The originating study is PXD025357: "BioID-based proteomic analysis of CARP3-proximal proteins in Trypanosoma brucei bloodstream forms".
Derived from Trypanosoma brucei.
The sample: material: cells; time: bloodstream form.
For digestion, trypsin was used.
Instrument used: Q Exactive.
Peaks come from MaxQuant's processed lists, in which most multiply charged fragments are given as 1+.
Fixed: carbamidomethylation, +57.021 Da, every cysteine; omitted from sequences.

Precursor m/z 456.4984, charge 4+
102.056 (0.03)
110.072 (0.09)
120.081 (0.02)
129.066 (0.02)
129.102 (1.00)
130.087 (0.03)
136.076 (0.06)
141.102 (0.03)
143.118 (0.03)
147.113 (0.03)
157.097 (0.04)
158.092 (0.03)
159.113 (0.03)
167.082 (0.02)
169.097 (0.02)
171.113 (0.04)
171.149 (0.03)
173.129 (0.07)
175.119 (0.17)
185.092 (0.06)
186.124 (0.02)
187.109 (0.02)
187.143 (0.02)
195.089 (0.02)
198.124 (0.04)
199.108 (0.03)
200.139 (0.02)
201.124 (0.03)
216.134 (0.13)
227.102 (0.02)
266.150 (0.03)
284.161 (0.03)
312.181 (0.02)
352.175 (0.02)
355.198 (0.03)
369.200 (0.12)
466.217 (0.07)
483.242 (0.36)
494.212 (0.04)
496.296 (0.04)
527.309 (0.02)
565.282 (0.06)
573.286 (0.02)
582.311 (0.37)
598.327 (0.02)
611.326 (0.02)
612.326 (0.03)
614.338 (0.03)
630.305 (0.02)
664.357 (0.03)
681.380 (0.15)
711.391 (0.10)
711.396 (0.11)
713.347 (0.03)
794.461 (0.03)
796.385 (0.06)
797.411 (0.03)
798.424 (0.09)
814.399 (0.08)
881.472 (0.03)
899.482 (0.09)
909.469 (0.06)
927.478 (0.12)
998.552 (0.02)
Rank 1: SKPSVAKDDTLVVNGHR
Posterior probability: 98%
Formula: C77H131N25O26
Calculated monoisotopic mass: 1821.9697 Da
Mass error: -2.9 ppm
Matched intensity: 40%
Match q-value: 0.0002
Protein: Glyceraldehyde-3-phosphate dehydrogenase, glycosomal (P22512)
Protein positions: 68-84
Peak annotations:
| m/z | ion |
|---|---|
| 110.07 | imm(H) |
| 157.10 | b3++ |
| 158.09 | y1-NH3+ |
| 175.12 | y1+ |
| 198.12 | b2-H2O+ |
| 199.11 | b2-NH3+ |
| 216.13 | b2+ |
| 266.15 | int. PSV-H2O |
| 284.16 | int. PSV |
| 312.18 | y2+ |
| 352.18 | y3-NH3+ |
| 355.20 | int. PSVA |
| 369.20 | y3+ |
| 466.22 | y4-NH3+ |
| 483.24 | y4+ |
| 565.28 | y5-NH3+ |
| 582.31 | y5+ |
| 664.36 | y6-NH3+ |
| 681.38 | y6+ |
| 794.46 | y7+ |